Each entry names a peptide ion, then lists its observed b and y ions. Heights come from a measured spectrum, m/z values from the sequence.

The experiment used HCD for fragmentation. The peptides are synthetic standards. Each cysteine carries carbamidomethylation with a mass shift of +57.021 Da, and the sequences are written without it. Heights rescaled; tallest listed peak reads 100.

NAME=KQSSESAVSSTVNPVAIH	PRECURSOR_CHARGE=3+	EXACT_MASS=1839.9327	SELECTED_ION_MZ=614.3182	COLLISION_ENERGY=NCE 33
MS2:
m/z 156.077; abundance 100.00; annotation y1
m/z 268.663; abundance 5.31; annotation y5^2+
m/z 269.161; abundance 15.19; annotation y2
m/z 324.153; abundance 1.32; annotation b6^2+
m/z 325.685; abundance 1.50; annotation y6^2+
m/z 340.198; abundance 8.77; annotation y3
m/z 344.193; abundance 1.92; annotation b3
m/z 359.672; abundance 3.87; annotation b7^2+
m/z 409.206; abundance 4.74; annotation b8^2+
m/z 439.266; abundance 2.11; annotation y4
m/z 452.722; abundance 6.07; annotation b9^2+
m/z 469.259; abundance 1.38; annotation y9^2+
m/z 536.319; abundance 21.24; annotation y5
m/z 560.267; abundance 3.63; annotation b5
m/z 596.296; abundance 2.07; annotation b12^2+
m/z 641.344; abundance 1.30; annotation y13^2+
m/z 647.299; abundance 6.40; annotation b6
m/z 650.362; abundance 11.87; annotation y6
m/z 718.337; abundance 28.12; annotation b7
m/z 749.430; abundance 5.24; annotation y7
m/z 817.405; abundance 12.63; annotation b8
m/z 850.478; abundance 2.24; annotation y8
m/z 1024.542; abundance 2.24; annotation y10
END

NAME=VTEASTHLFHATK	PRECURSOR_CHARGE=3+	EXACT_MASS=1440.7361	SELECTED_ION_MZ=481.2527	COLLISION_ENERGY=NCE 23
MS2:
m/z 147.113; abundance 2.53; annotation y1
m/z 201.123; abundance 26.51; annotation b2
m/z 248.160; abundance 1.14; annotation y2
m/z 319.198; abundance 1.21; annotation y3
m/z 330.166; abundance 0.85; annotation b3
m/z 358.708; abundance 0.46; annotation y6^2+
m/z 363.674; abundance 0.45; annotation b7^2+
m/z 401.203; abundance 1.37; annotation b4
m/z 427.238; abundance 1.28; annotation y7^2+
m/z 456.257; abundance 1.84; annotation y4
m/z 477.761; abundance 1.66; annotation y8^2+
m/z 521.277; abundance 6.02; annotation y9^2+
m/z 556.796; abundance 19.08; annotation y10^2+
m/z 562.280; abundance 1.95; annotation b10^2+
m/z 589.283; abundance 0.63; annotation b6
m/z 603.325; abundance 2.83; annotation y5
m/z 621.317; abundance 100.00; annotation y11^2+
m/z 671.841; abundance 84.28; annotation y12^2+
m/z 716.409; abundance 1.43; annotation y6
m/z 853.468; abundance 0.73; annotation y7
END

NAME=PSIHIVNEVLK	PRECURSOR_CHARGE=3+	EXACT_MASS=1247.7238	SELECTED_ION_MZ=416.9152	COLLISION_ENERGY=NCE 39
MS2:
m/z 147.113; abundance 72.02; annotation y1
m/z 185.092; abundance 18.23; annotation b2
m/z 218.121; abundance 19.31; annotation b4^2+
m/z 260.197; abundance 43.82; annotation y2
m/z 274.663; abundance 5.20; annotation b5^2+
m/z 298.176; abundance 7.43; annotation b3
m/z 324.197; abundance 8.01; annotation b6^2+
m/z 359.265; abundance 11.24; annotation y3
m/z 381.219; abundance 23.60; annotation b7^2+
m/z 435.235; abundance 100.00; annotation b4
m/z 445.740; abundance 5.72; annotation b8^2+
m/z 476.285; abundance 10.91; annotation y8^2+
m/z 488.308; abundance 5.15; annotation y4
m/z 548.319; abundance 23.68; annotation b5
m/z 602.351; abundance 21.77; annotation y5
m/z 647.388; abundance 10.25; annotation b6
m/z 701.419; abundance 28.93; annotation y6
m/z 761.430; abundance 10.47; annotation b7
m/z 814.503; abundance 9.13; annotation y7
m/z 890.473; abundance 9.27; annotation b8
m/z 951.562; abundance 3.72; annotation y8
END

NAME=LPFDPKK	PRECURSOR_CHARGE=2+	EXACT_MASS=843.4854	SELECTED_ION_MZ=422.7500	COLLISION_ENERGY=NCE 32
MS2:
m/z 147.113; abundance 17.74; annotation y1
m/z 211.144; abundance 9.72; annotation b2
m/z 275.208; abundance 8.87; annotation y2
m/z 317.682; abundance 0.56; annotation y5^2+
m/z 358.213; abundance 1.38; annotation b3
m/z 366.208; abundance 55.71; annotation y6^2+
m/z 372.261; abundance 100.00; annotation y3
m/z 473.239; abundance 12.46; annotation b4
m/z 487.287; abundance 12.27; annotation y4
m/z 634.356; abundance 24.62; annotation y5
m/z 698.387; abundance 0.86; annotation b6
m/z 731.409; abundance 32.79; annotation y6
END

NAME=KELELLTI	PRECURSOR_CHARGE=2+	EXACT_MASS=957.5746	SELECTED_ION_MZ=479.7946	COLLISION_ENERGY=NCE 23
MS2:
m/z 132.102; abundance 44.78; annotation y1
m/z 233.150; abundance 77.59; annotation y2
m/z 258.145; abundance 1.03; annotation b2
m/z 346.234; abundance 5.22; annotation y3
m/z 363.723; abundance 4.56; annotation b6^2+
m/z 371.229; abundance 4.31; annotation b3
m/z 414.247; abundance 22.05; annotation b7^2+
m/z 459.318; abundance 1.20; annotation y4
m/z 500.271; abundance 5.85; annotation b4
m/z 588.360; abundance 0.80; annotation y5
m/z 613.356; abundance 26.83; annotation b5
m/z 726.440; abundance 100.00; annotation b6
m/z 827.487; abundance 69.87; annotation b7
END

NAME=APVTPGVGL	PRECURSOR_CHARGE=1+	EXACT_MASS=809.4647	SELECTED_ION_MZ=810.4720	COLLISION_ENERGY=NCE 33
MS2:
m/z 169.097; abundance 5.63; annotation b2
m/z 189.123; abundance 3.25; annotation y2
m/z 268.166; abundance 7.40; annotation b3
m/z 288.192; abundance 4.03; annotation y3
m/z 345.213; abundance 2.34; annotation y4
m/z 369.213; abundance 15.67; annotation b4
m/z 442.266; abundance 100.00; annotation y5
m/z 523.287; abundance 2.49; annotation b6
m/z 543.314; abundance 19.46; annotation y6
m/z 622.356; abundance 8.17; annotation b7
m/z 679.377; abundance 2.53; annotation b8
m/z 739.435; abundance 2.16; annotation y8
END